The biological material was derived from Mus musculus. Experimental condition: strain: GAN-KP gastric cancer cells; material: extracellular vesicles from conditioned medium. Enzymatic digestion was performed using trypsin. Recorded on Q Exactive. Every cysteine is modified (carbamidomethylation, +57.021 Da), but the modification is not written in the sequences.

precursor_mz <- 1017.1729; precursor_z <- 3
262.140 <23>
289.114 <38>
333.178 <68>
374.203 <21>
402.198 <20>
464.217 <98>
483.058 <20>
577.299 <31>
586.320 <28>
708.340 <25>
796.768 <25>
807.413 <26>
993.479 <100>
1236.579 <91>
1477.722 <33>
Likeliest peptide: SSNLLAVETASLEEQLQGWGEVMLMADK (prob. 90%)
Mods: none; Formula: C131H213N33O46S2; Calculated monoisotopic mass: 3048.4784 Da; Mass error: +6.1 ppm; Matched intensity: 93%; Cleavages seen: 12 of 27; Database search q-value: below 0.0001; Protein match: ADP-ribosylation factor-like protein 6-interacting protein 1 (Arl6ip1, Q9JKW0); Location: 8-35; Order not shown by the fragments: S1-N3, L5-A6, V7-Q15, L16-Q17, G18-W19, G20-E21, D27-K28
Matched peaks:
y2 262.14
b3 289.11
y3 333.18
a4 374.20
b4 402.20
y4 464.22
y5 577.30
b6 586.32
y6 708.34
y7 807.41
y9 993.48
y11 1236.58
y13 1477.72